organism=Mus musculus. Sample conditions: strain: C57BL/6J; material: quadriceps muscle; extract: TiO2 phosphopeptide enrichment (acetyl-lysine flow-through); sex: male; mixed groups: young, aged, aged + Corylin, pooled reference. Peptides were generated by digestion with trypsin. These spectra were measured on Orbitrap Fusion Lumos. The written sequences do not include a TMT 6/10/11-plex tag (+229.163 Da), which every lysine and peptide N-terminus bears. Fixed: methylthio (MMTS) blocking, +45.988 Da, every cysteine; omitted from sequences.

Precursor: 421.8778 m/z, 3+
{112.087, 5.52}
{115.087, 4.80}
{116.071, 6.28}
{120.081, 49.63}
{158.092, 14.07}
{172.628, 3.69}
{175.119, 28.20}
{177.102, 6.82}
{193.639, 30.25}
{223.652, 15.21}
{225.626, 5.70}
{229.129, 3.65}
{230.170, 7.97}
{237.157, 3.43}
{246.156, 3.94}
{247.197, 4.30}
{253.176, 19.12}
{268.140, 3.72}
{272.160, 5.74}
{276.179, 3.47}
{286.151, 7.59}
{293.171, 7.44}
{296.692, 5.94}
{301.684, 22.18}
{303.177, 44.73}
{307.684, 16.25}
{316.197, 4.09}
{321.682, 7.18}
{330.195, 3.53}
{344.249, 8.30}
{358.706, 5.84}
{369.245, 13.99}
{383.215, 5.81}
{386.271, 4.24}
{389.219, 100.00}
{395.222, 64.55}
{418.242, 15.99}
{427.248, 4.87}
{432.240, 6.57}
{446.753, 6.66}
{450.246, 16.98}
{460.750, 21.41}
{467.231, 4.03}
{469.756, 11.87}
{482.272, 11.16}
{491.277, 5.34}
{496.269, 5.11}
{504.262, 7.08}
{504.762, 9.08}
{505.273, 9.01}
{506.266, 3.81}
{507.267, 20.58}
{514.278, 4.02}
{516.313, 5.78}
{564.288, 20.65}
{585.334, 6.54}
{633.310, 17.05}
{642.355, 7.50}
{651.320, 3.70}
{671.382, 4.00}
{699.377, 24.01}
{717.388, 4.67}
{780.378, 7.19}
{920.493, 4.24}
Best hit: RFS(+79.97)GGFGAR
Confidence: very high
Not ruled out: none in contention
Modified residues: phosphorylation on S3
Formula: C50[13C]4H84N16[15N]O16P
Theoretical neutral mass: 1262.6124 Da
Intensity explained: 57%
Cleavages seen: 7 of 8
Observed mass: 1262.612 Da
Cleavage: one end was not made by the enzyme
Order not shown by the fragments: F2-S3
Peak labels: imm(R-NH3) 112.087 | imm(F) 120.081 | y1-NH3 158.092 | y1 175.119 | b1++ 193.639 | y4++ 225.626 | y2-NH3 229.129 | intact tag 230.170 | y2 246.156 | y3-NH3 286.151 | b3-H3PO4++ 301.684 | y3 303.177 | b4-H3PO4++ 330.195 | b5-H3PO4++ 358.706 | b1 386.271 | precursor-H3PO4+++ 389.219 | b6-H3PO4++ 432.240 | y4 450.246 | b7-H3PO4++ 460.750 | b8-H3PO4++ 496.269 | y5 507.267 | b2-NH3 516.313 | y6 564.288 | y7-H3PO4 633.310 | y8-H3PO4 780.378 | b7-H3PO4 920.493